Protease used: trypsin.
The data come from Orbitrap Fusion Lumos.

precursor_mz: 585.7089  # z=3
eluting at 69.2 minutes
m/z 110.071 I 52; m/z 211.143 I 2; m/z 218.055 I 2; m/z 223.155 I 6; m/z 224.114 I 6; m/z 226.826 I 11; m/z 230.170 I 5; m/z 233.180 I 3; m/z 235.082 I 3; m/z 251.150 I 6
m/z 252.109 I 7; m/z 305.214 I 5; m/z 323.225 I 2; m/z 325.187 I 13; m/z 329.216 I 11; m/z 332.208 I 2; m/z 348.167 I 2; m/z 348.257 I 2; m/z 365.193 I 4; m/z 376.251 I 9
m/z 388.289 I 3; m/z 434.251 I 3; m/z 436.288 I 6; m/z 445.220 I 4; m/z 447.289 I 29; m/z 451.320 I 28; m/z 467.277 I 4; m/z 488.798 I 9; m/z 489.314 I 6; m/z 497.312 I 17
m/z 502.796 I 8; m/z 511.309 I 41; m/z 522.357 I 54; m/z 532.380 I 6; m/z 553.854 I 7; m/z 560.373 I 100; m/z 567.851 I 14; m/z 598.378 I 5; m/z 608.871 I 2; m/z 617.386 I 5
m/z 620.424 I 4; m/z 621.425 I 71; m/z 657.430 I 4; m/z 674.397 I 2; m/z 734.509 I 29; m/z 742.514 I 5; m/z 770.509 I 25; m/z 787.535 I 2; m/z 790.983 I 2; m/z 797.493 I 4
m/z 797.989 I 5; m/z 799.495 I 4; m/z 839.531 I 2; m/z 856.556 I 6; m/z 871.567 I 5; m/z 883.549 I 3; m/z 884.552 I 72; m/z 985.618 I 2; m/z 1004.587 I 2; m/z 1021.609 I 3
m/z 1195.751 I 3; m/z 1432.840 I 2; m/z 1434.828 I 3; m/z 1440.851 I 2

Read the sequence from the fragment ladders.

The precursor is at m/z 585.7089, its charge is 3+, and its neutral mass is 1754.105 Da.

y ladder from the C-terminus, baseline water + proton = 19.018:
y1 451.320: +432.302 = K(+304.21)
y2 522.357: +71.037 = A
y3 621.425: +99.068 = V
y4 734.509: +113.084 = L/I
y5 871.567: +137.058 = H
y6 985.618: +114.051 = N
y8 1195.751: +210.133 = tentatively L/I + P, order unknown
MH+ exceeds the last y ion by 559.36, corresponding to tentatively R + V, after taking off the terminal +304.21, order unknown

With a proton (1.007) as the starting point, the b ladder from the N-terminus reads:
b1 376.251: +375.244 = A with the terminal +304.21
b2 447.289: +71.038 = A
b3 560.373: +113.084 = L/I
b4 657.430: +97.057 = P
b5 770.509: +113.079 = L/I
b6 884.552: +114.043 = N
b7 1021.609: +137.057 = H

The spectrum matches [TMTpro]-AALPLNHLVAK[TMTpro], whose calculated mass is 1754.106 Da. The masses do not tell L from I, so that choice is not read from the ladders.

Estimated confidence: 0.99
Ion assignments: imm H (110.071), int. LP (211.143), int. HL-CO (223.155), int. NH-CO (224.114), int. HL (251.150), int. NH (252.109), intact tag (305.214), int. PLN (325.187), a1 (348.257), int. LNH (365.193), b1 (376.251), y5 2+ (436.288), b2 (447.289), y1 (451.320), b7-NH3 2+ (502.796), b7 2+ (511.309), y2 (522.357), a3 (532.380), b3 (560.373), b8 2+ (567.851), y8 2+ (598.378), b9-NH3 2+ (608.871), b9 2+ (617.386), y3 (621.425), b4 (657.430), int. PLNHLV (674.397), y4 (734.509), a5 (742.514), b5 (770.509), a6 (856.556), y5 (871.567), b6 (884.552), y6 (985.618), b7-NH3 (1004.587), b7 (1021.609), y8 (1195.751)